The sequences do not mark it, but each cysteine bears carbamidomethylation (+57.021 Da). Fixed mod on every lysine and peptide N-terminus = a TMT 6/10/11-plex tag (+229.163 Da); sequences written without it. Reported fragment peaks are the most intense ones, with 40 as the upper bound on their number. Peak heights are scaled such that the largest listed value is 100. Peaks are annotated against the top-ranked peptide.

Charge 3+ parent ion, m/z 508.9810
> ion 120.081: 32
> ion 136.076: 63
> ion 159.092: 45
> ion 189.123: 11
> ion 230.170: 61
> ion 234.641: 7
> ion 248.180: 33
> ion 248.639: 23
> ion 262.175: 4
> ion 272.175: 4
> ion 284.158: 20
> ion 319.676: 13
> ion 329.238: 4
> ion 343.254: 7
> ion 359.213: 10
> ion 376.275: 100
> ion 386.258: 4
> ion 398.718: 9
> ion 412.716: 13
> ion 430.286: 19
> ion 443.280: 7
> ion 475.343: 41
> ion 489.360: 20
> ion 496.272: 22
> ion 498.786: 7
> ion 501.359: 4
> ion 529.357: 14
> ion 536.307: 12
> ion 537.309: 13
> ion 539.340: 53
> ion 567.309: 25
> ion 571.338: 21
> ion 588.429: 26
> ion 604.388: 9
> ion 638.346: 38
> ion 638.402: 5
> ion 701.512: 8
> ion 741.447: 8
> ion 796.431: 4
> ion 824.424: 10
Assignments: 159.092 = immonium W, 230.170 = tag ion, 248.639 = b2++, 284.158 = b3++, 319.676 = b4++, 359.213 = b1, 376.275 = y1, 412.716 = b5++, 475.343 = y2, 496.272 = b2, 567.309 = b3, 588.429 = y3, 638.346 = b4, 701.512 = y4, 796.431 = a5, 824.424 = b5
Best candidate: EHAAWLLVK 0.99
Elemental formula: C67[13C]8H119N15[15N]2O16
Theoretical neutral mass: 1523.9230 Da
Precursor error: -1.2 ppm
Matched intensity: 55%
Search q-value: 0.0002
Protein match: tRNA pseudouridine synthase Pus10 (PUS10, Q3MIT2)
Protein's organism: Homo sapiens

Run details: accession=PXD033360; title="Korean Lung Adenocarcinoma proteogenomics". The sample is from Homo sapiens. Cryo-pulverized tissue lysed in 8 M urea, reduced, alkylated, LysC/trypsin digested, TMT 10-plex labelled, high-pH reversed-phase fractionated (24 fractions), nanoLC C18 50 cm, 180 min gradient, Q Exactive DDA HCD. Experimental condition: material: lung tissue; clinical group: never-smoker lung adenocarcinoma without EGFR or ALK alteration; extract: tryptic peptides, high-pH reversed-phase fraction, global proteome; fraction: 16. Enzyme: trypsin. Peptides were fragmented with HCD and the spectra were recorded on Q Exactive.